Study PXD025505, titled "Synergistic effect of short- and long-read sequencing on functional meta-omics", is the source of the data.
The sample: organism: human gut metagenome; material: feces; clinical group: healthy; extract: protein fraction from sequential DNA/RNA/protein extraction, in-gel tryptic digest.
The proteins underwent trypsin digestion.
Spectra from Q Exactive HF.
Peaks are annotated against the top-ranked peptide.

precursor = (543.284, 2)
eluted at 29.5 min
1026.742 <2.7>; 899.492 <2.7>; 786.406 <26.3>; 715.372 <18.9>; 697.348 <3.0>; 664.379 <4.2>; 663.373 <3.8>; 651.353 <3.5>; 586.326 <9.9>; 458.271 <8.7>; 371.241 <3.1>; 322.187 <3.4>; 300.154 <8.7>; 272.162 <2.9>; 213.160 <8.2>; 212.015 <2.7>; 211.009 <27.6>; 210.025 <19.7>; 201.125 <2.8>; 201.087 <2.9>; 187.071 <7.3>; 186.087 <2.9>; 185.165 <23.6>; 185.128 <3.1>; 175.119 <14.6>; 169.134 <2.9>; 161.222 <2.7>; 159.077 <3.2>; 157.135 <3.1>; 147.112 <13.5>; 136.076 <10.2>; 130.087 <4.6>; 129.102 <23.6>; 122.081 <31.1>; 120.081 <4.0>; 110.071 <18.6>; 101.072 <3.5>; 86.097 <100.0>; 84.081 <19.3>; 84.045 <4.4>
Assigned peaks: 84.05 immonium E-H2O | 86.10 immonium L/I | 101.07 immonium Q | 157.14 int. LA-CO | 159.08 a2 | 175.12 y1 | 185.13 int. LA | 187.07 b2 | 201.09 int. AE | 272.16 a3 | 300.15 b3 | 371.24 y3 | 458.27 y4 | 586.33 y5 | 715.37 y6 | 786.41 y7 | 899.49 y8
Rank 1: ADLAEQSPVR
Certainty: secure, 99%
Calculated mass: 1084.5513 Da
Cleavages seen: 7 of 9
Residues the ladder does not order: A1-D2, P8-V9